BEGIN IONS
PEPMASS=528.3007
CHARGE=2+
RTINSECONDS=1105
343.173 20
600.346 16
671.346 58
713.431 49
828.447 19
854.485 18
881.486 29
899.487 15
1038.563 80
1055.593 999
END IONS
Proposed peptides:
- RADLSQPIR, probability 99%
Calculated monoisotopic mass: 1054.5883 Da | Error: -1.4 ppm | Explained intensity: 92% | Bond coverage: 6 of 8 | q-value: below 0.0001 | Protein: DUF2125 domain-containing protein (CCNA_02304, A0A0H3CBR5) | Location: 289-297 | Taxon: Caulobacter vibrioides
Identified fragments: 343.173 = b3; 600.346 = y5; 671.346 = b6; 713.431 = y6; 828.447 = y7; 881.486 = b8; 899.487 = y8; 1055.593 = prec

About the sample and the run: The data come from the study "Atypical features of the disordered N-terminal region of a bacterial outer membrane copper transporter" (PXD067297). The sample comes from Caulobacter vibrioides NA1000. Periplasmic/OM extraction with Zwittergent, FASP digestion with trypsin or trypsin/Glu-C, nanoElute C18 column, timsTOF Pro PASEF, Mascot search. Sample details: strain: NA1000; medium: PYE. The protein sample was treated with trypsin for digestion. The peptides were measured on timsTOF Pro.